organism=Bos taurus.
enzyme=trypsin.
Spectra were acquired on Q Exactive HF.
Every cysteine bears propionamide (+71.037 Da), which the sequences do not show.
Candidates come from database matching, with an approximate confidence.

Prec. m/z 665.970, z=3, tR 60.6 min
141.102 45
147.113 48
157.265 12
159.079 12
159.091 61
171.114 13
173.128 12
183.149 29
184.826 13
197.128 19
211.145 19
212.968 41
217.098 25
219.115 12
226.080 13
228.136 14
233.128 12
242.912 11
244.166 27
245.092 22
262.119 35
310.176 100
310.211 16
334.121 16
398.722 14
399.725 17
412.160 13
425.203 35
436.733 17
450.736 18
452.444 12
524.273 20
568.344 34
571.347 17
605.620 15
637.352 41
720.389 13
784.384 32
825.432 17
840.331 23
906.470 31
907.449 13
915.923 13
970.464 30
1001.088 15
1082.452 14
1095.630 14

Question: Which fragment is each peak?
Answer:
- 147.113: y1 +K
- 310.176: y2 +Y
- 425.203: y3 +D
- 524.273: y4 +V
- 637.352: y5 +I
- 784.384: y6 +M[Oxidation]
- 970.464: y7 +W
- 262.119: b2 +FN
- 720.389: y6-CH4SO
- 906.470: y7-CH4SO
- 915.923: y15-H2O²⁺
- 245.092: b2-NH3
- 159.091: immonium W

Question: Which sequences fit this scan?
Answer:
* FNSGTYNNQWM[Oxidation]IVDYK, confident, 99%

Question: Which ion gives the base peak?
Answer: The signal at m/z 310.176 corresponds to y2, namely the last 2 residues (YK), charge 1+.

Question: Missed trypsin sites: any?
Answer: None.

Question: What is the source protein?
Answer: Putative phospholipase B-like 2 (PLBD2, Q2KIY5), residues 369 to 384.